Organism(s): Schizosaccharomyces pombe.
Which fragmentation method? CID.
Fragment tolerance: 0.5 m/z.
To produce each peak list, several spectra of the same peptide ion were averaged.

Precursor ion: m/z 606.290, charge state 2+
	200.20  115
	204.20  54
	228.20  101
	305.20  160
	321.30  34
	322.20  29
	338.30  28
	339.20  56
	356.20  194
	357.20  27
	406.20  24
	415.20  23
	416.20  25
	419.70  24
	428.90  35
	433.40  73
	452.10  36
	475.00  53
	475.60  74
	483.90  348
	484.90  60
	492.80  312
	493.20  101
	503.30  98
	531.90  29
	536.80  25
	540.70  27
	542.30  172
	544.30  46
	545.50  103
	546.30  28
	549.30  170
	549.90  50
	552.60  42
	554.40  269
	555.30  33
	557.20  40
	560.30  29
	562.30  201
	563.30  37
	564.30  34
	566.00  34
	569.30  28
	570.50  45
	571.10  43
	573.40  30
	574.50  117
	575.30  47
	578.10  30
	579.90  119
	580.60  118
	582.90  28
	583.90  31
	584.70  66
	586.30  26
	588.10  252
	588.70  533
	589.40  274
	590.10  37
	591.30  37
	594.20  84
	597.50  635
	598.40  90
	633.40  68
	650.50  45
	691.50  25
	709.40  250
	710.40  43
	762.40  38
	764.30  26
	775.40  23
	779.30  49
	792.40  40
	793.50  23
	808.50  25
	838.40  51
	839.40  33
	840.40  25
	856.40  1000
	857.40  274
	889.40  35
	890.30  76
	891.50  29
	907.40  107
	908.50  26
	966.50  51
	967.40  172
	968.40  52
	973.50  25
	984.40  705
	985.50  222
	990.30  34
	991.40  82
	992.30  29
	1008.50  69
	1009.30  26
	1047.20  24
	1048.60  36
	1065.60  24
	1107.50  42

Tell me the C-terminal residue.
Lysine (K)

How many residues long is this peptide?
Peptide length = 10 residues.

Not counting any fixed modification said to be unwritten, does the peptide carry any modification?
Yes. Modification entry: oxidation on M5.

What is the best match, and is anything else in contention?
  NLQFM[Oxidation]EQTGK	99%

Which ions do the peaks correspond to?
856.40 -> y7, 984.40 -> y8, 597.50 -> precursor-H2O++, 483.90 -> y8-H2O++, 492.80 -> y8++, 857.40 -> y7 isotope, 709.40 -> y6, 985.50 -> y8 isotope, 562.30 -> y5, 356.20 -> b3, 967.40 -> y8-NH3, 549.30 -> y9++, 305.20 -> y3, 200.20 -> a2, 907.40 -> b7, 228.20 -> b2, 503.30 -> b4, 991.40 -> b8-NH3, 433.40 -> y4, 1008.50 -> b8, 339.20 -> b3-NH3, 204.20 -> y2, 968.40 -> y8-NH3 isotope, 966.50 -> y8-H2O, 838.40 -> y7-H2O, 779.30 -> b6, 544.30 -> y5-H2O, 710.40 -> y6 isotope, 762.40 -> b6-NH3, 563.30 -> y5 isotope, 889.40 -> b7-H2O, 992.30 -> b8-NH3 isotope, 357.20 -> b3 isotope, 908.50 -> b7 isotope, 416.20 -> y4-NH3, 1065.60 -> b9, 415.20 -> y4-H2O